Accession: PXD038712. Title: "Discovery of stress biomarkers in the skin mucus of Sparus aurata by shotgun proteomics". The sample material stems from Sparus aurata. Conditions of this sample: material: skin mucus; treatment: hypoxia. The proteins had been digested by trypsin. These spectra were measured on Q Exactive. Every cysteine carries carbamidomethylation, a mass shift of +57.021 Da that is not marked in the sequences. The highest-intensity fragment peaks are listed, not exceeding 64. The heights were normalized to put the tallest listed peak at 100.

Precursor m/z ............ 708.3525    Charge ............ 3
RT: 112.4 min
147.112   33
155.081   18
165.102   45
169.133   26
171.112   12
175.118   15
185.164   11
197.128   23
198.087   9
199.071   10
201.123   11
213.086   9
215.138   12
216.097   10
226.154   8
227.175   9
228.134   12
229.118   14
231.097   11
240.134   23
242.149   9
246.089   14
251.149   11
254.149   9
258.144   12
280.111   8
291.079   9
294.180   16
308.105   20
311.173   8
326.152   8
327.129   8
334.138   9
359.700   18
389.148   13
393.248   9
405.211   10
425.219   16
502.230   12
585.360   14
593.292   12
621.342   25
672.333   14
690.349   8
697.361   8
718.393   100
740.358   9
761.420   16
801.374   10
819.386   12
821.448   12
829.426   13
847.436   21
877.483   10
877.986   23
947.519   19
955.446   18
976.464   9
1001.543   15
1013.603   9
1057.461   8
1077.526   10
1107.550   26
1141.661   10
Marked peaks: 147.112 -> y1, 197.128 -> y3++, 240.134 -> b2-H2O, 258.144 -> b2, 294.180 -> y2, 311.173 -> y5++, 326.152 -> PPM internal, 334.138 -> FDA internal, 359.700 -> y6++, 393.248 -> y3, 405.211 -> b3, 425.219 -> PPMV internal, 502.230 -> b4-H2O, 621.342 -> y5, 672.333 -> b6-H2O, 690.349 -> b6, 718.393 -> y6, 801.374 -> b7-H2O, 819.386 -> b7, 829.426 -> y7-H2O, 847.436 -> y7, 1077.526 -> y9
Ranked matches: {"EKFDAVELNTEEPPMVFK": "99%"}
Modified residues: none
Formula: C96H147N21O31S
Calculated monoisotopic mass: 2122.0293 Da
Share of listed intensity explained: 42%
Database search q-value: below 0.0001
Source protein: Ubiquitin carboxyl-terminal hydrolase (USP14, A0A671Y160)
Taxon: Sparus aurata
Neutral mass: 2122.036 Da
Order not fixed by the main ion series: E1-K2, D4-V6, L8-N9, T10-E11, P14-M15